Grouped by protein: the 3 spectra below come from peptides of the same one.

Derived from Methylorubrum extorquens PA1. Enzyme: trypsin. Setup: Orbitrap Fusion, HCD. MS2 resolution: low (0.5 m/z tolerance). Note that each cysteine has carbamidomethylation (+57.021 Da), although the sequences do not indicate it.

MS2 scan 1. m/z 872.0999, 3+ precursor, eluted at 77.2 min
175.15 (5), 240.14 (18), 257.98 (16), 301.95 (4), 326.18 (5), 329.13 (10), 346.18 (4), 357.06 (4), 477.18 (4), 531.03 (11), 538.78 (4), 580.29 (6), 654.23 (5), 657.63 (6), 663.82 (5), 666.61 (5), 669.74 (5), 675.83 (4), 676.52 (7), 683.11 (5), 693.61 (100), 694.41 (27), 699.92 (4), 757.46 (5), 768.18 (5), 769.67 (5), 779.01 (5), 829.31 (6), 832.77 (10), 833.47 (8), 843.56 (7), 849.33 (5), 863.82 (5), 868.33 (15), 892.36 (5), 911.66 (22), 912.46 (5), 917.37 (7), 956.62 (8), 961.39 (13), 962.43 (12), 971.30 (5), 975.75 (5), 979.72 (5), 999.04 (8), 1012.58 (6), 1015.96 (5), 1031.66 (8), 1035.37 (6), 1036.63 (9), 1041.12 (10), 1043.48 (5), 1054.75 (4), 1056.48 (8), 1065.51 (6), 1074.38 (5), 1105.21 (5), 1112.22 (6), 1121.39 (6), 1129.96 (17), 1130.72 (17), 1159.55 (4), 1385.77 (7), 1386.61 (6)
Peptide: GSLVFSTTSAYDPEVPFEAADVRR
Certainty: 99%
Also possible: none found
Peak labels: 693.61 [y12²⁺], 911.66 [y16²⁺], 240.14 [b3-H2O], 1129.96 [y20²⁺], 257.98 [b3], 868.33 [y15²⁺], 531.03 [y9²⁺], 329.13 [a4], 832.77 [y14²⁺], 1056.48 [y19²⁺], 1385.77 [y12], 1386.61 [y12+i], 580.29 [y10²⁺], 1012.58 [y18²⁺], 1043.48 [y9-NH3], 663.82 [b13²⁺], 175.15 [y1], 357.06 [b4], 1159.55 [y10]

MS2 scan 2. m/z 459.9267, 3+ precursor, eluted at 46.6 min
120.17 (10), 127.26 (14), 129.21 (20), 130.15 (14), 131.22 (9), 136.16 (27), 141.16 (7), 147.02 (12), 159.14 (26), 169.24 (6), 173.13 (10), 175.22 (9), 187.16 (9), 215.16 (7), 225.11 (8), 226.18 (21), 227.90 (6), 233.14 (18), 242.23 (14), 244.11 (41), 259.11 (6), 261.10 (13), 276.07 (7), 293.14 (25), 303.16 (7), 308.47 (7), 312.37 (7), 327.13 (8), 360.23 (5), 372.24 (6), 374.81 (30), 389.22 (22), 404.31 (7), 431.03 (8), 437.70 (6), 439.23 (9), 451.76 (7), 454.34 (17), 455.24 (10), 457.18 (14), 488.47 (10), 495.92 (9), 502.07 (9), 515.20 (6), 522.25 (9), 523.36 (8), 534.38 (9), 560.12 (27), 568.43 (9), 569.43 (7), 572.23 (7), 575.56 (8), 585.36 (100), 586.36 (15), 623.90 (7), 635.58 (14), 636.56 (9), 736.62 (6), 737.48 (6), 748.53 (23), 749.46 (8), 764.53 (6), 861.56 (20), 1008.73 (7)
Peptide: GAIQFLYPANRK
Certainty: 99%
Also possible: none found
Peak labels: 585.36 [y5], 374.81 [y6²⁺], 136.16 [Imm-Y], 748.53 [y6], 129.21 [b2 or y1-H2O], 861.56 [y7], 454.34 [precursor-H2O³⁺], 586.36 [y5+i], 242.23 [b3], 147.02 [y1], 488.47 [y4], 120.17 [Imm-F], 568.43 [y5-NH3], 749.46 [y6+i], 303.16 [y2], 1008.73 [y8]

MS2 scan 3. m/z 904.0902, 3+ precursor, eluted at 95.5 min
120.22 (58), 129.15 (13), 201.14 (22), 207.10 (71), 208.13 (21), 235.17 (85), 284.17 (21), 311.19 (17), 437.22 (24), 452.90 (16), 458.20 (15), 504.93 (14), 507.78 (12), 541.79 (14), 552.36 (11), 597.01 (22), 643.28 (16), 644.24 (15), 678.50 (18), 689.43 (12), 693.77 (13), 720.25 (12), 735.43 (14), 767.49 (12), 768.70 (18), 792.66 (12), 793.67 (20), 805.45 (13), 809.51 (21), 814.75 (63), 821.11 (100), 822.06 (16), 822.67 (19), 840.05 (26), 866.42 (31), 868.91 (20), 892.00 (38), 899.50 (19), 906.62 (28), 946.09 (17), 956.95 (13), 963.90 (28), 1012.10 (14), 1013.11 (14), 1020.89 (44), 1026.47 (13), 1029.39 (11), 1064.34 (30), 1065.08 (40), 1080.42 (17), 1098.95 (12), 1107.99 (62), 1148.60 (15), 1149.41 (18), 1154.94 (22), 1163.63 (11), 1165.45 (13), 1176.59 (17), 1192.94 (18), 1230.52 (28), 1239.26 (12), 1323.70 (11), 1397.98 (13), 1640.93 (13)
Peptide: SFFDSSNDGIGDFEGLTQKLDYVR
Certainty: 99%
Also possible: none found
Peak labels: 821.11 [y14²⁺], 235.17 [b2], 207.10 [a2], 1107.99 [y20²⁺], 120.22 [Imm-F], 1020.89 [y18²⁺], 1064.34 [y19²⁺], 963.90 [y17²⁺], 437.22 [y3], 597.01 [y10²⁺], 793.67 [y6], 1192.94 [y10], 1080.42 [b20²⁺], 1165.45 [y21²⁺], 1640.93 [y14], 792.66 [y13²⁺], 767.49 [b7-H2O], 552.36 [y4]

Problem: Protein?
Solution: Maltokinase (treS, A0A1S1P8L9).

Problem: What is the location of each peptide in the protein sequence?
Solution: SFFDSSNDGIGDFEGLTQKLDYVR (22-45), GAIQFLYPANRK (464-475), GSLVFSTTSAYDPEVPFEAADVRR (701-724).

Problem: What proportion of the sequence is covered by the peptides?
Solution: 6% of the protein: 60 of 1088 residues.